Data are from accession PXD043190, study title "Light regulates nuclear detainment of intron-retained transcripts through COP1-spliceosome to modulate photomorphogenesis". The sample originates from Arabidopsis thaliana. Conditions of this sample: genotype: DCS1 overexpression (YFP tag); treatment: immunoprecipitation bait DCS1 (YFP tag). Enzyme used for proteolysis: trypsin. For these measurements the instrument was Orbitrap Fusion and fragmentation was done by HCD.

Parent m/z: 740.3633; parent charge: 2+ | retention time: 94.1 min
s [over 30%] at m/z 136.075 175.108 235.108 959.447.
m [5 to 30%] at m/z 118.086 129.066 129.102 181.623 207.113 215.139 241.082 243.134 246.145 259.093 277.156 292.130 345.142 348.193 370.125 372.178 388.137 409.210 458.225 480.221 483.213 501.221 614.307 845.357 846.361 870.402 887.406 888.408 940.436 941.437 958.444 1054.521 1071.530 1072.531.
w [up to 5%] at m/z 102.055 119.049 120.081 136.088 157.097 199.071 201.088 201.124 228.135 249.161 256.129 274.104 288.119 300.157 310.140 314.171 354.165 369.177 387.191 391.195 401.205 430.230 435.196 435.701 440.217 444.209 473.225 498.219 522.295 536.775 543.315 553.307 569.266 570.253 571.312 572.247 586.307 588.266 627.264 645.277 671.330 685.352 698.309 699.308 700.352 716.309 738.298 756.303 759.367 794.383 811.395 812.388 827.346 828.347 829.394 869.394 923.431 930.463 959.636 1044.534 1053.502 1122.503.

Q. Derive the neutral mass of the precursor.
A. Applying (m/z − 1.00728) × 2 yields 1478.712 Da.

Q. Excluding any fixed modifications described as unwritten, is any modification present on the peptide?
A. No modifications to list.

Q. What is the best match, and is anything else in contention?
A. IEEELGSEAIYAGV
Probability correct: 0.99

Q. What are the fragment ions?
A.
102.055 E immonium
118.086 y1
129.066 internal AG
136.075 Y immonium
157.097 y2-H2O
175.108 y2
201.088 internal EA
207.113 internal YA-CO
215.139 a2
228.135 y3-H2O
235.108 internal YA
241.082 internal EE-H2O
243.134 b2
246.145 y3
249.161 internal IY-CO
259.093 internal EE
274.104 internal GSE
277.156 internal IY
288.119 internal SEA
292.130 internal YAG
300.157 internal ELG
314.171 internal EAI
345.142 internal GSEA
348.193 internal AIY
354.165 b3-H2O
370.125 internal EEE-H2O
372.178 b3
387.191 internal ELGS
388.137 internal EEE
401.205 internal SEAI
409.210 y4
473.225 a4
483.213 b4-H2O
501.221 b4
522.295 y5
586.307 a5
614.307 b5
671.330 b6
869.394 b8-H2O
887.406 b8
940.436 b9-H2O
958.444 b9
1053.502 b10-H2O
1071.530 b10

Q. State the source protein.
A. Bifunctional enolase 2/transcriptional activator (ENO2, P25696), residues 422 to 435; it is shared, with other genes numbering 2.